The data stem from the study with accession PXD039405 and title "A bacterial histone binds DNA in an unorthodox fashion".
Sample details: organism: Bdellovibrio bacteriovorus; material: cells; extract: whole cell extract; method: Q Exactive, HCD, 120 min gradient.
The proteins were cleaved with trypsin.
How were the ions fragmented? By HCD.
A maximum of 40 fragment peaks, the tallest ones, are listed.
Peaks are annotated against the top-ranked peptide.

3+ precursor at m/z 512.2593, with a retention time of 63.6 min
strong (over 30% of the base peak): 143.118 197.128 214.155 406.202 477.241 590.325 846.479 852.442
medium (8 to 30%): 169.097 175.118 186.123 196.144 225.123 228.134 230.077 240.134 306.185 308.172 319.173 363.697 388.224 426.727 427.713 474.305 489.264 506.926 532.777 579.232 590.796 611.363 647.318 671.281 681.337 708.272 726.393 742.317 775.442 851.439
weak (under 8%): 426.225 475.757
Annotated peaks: y1 +R (175.12); y3 +GS (319.17); y4 +S (406.20); y5 +A (477.24); y6 +L (590.33); y7 +K(cam) (775.44); y7(2+) (388.22); y8 +A (846.48); y9(2+) +M (489.26); y10(2+) +S (532.78); y12(2+) +ND (647.32); b2-NH3 (225.12); b6-H2O (671.28); b7-H2O (742.32); a2 (214.16); int IN (228.13); int ND (230.08)
Proposed peptides:
  QINDSMAK(cam)LASGSR | 90%
Modifications: carbamidomethylation on K8; Chemical formula: C61H107N21O23S; Mass error: -0.6 ppm; Explained intensity: 53%; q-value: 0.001; Neutral mass: 1533.756 Da; Residues the ladder does not order: Q1-I2, N3-D4, G12-S13